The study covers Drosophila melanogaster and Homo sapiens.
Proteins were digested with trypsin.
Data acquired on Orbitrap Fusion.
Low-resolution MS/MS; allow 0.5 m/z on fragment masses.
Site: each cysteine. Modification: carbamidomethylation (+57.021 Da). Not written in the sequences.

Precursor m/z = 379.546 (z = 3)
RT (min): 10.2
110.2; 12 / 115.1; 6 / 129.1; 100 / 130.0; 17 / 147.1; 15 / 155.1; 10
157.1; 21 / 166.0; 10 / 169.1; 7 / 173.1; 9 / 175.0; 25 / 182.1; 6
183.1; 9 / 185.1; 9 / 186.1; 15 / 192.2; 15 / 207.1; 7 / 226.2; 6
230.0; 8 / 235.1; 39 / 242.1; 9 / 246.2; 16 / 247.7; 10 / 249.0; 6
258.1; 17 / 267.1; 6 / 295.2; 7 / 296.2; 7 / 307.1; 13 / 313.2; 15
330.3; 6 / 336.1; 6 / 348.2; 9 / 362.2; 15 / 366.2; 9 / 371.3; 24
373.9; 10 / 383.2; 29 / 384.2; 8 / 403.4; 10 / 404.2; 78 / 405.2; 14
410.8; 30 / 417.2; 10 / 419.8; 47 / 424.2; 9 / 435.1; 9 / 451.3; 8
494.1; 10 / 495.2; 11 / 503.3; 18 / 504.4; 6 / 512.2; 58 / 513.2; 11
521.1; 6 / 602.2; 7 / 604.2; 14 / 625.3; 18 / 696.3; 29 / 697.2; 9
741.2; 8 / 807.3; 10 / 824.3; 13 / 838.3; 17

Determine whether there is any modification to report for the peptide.
None.

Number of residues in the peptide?
Residue count: 10.

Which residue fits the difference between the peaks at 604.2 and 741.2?
Difference 137.0, in line with histidine (H) (residue mass 137.1).

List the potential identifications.
* IGKPHTVPCK [highly likely, 90%]
* QKLAYIMNR [less likely, 5%]
More than one peptide fits the precursor and some of the fragments.

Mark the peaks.
129.1 = y_1-H2O; 404.2 = y_3; 512.2 = y_9^2; 419.8 = y_7^2; 410.8 = y_7-H2O^2; 371.3 = y_6^2; 503.3 = y_4; 838.3 = y_7; 147.1 = y_1; 604.2 = y_5; 405.2 = y_3 13C; 307.1 = y_2; 110.2 = immonium H; 741.2 = y_6; 267.1 = b_5^2; 504.4 = y_4 13C

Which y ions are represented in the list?
y1, y2, y3, y4, y5, y6, y7 and y9.

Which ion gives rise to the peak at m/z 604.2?
m/z 604.2 = y_5; the last 5 residues (TVPCK), charge 1+.